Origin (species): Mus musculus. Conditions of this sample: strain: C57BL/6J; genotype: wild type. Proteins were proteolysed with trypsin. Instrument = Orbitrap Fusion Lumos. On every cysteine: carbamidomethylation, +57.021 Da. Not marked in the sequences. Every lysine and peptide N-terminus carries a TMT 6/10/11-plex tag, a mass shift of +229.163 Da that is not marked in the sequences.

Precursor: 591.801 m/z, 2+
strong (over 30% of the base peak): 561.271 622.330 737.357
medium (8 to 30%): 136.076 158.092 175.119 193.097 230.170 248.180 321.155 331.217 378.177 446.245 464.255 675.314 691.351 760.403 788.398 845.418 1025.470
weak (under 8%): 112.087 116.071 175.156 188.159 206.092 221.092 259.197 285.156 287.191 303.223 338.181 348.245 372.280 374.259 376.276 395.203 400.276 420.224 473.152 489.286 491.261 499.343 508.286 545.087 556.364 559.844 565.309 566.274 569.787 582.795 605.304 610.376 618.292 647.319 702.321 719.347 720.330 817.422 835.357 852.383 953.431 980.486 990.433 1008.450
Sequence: TDN[+0.9840]GGLGYR
Probability: 99%
Intensity explained: 72%; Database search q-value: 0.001; Source protein: Low-density lipoprotein receptor-related protein 2 (Lrp2, A2ARV4); Position in protein: 679-687; Organism: Mus musculus; Precursor neutral mass: 1181.587 Da; Order not fixed by the main ion series: none
What each peak is:
175.119: y(1)
338.181: y(2)
395.203: y(3)
508.286: y(4)
565.309: y(5)
622.330: y(6)
737.357: y(7)
852.383: y(8)
331.217: b(1)
446.245: b(2)
561.271: b(3)
618.292: b(4)
675.314: b(5)
788.398: b(6)
845.418: b(7)
158.092: y(1)-NH3
321.155: y(2)-NH3
378.177: y(3)-NH3
491.261: y(4)-NH3
605.304: y(6)-NH3
720.330: y(7)-NH3
835.357: y(8)-NH3
303.223: a(1)
647.319: a(5)
760.403: a(6)
817.422: a(7)
582.795: prec-H2O(2+)
193.097: internal GY-CO
221.092: internal GY
285.156: internal GGLG
112.087: Imm-R-NH3
136.076: Imm-Y
230.170: intact tag